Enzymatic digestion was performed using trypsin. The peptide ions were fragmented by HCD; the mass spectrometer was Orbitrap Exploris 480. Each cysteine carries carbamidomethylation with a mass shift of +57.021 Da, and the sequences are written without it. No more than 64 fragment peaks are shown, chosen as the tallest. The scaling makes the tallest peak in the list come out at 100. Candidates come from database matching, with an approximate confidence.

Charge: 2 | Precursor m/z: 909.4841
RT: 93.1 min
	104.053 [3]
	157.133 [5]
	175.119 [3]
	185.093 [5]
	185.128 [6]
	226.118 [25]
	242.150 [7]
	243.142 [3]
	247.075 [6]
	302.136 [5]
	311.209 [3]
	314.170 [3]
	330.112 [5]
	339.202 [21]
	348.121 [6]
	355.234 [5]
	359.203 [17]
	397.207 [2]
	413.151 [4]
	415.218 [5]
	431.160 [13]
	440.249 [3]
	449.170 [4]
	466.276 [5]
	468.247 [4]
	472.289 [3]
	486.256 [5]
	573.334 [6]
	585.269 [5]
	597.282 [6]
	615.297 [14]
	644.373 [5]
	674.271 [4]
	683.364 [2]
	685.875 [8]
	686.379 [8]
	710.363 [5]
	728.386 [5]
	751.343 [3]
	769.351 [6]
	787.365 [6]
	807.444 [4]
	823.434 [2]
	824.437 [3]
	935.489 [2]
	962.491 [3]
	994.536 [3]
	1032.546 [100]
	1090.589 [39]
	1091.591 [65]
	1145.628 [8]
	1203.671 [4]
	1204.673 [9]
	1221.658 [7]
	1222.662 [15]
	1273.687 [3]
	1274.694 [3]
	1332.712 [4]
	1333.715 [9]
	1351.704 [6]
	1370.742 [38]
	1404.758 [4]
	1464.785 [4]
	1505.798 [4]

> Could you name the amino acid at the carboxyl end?
That is lysine (K).

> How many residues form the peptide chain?
Residues: 16.

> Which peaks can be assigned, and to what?
y(3) +YRK	466.276
y(6) +IED	823.434
y(9) +PGI	1090.589
y(10) +I	1203.671
y(11) +E	1332.712
b(2) +AL	185.128
b(3) +E	314.170
b(4) +T	415.218
b(5) +A	486.256
b(6) +E	615.297
b(7) +I	728.386
b(4)-H2O	397.207
b(5)-H2O	468.247
b(6)-H2O	597.282
a(2)	157.133

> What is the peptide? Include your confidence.
ALETAEIPGIIEDYRK (almost certain)

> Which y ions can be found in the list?
y3, y6, y9, y10 and y11.

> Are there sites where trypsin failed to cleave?
The number of missed sites is 1: after R15.

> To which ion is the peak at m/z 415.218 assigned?
m/z 415.218 corresponds to b(4), i.e. the first 4 residues (ALET), charge 1+.

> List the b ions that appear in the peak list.
b2, b3, b4, b5, b6 and b7.